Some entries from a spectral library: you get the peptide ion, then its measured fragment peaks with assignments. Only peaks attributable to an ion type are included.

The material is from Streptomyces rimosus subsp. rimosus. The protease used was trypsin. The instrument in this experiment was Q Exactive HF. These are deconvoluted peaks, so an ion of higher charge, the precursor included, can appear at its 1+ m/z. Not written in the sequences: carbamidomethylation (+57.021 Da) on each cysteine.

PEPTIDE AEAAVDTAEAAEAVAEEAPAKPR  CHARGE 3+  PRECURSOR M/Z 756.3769
173.092	45	a2
175.119	14	y1
201.087	90	b2
272.124	100	b3
272.171	24	y2
315.167	13	a4
343.161	43	b4
568.358	53	y5
639.396	30	y6
768.441	24	y7
858.385	13	b9
897.480	40	y8
968.521	99	y9
1067.587	59	y10
1138.625	57	y11
1267.667	50	y12
1338.706	46	y13
1409.741	42	y14
1538.787	31	y15
1609.820	25	y16
1710.871	20	y17
1825.897	47	y18
1924.961	27	y19
1996.000	15	y20
Conf.: 99%

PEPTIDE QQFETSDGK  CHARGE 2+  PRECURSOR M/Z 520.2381
84.045	40	E-H2O immonium
84.082	51	K-NH3 immonium
101.072	28	a1
120.081	96	F immonium
129.103	65	y1-H2O
130.087	20	y1-NH3
147.113	39	y1
186.124	15	y2-H2O
204.135	100	y2
239.115	46	b2-H2O
240.098	56	b2-NH3
277.119	27	FE internal
319.163	27	y3
387.167	12	b3-NH3
406.194	37	y4
507.243	74	y5
618.273	23	y6-H2O
636.286	32	y6
783.353	53	y7
818.334	22	b7-H2O
Conf.: 99%

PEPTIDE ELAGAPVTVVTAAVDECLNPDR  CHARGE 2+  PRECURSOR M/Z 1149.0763
243.134	4	b2
280.166	10	PVT-H2O internal
296.160	8	b3-H2O
298.176	14	PVT internal
353.183	11	b4-H2O
371.192	7	b4
387.199	11	y3
414.235	11	a5
424.222	8	b5-H2O
442.229	10	b5
501.242	6	y4
638.358	4	b7
774.356	7	y6
903.399	19	y7
1018.427	17	y8
1117.495	17	y9
1188.534	31	y10
1259.571	26	y11
1360.620	57	y12
1459.687	60	y13
1558.756	23	y14
1659.803	40	y15
1758.876	7	y16
1837.912	5	y17-H2O
1855.926	100	y17
Conf.: 99%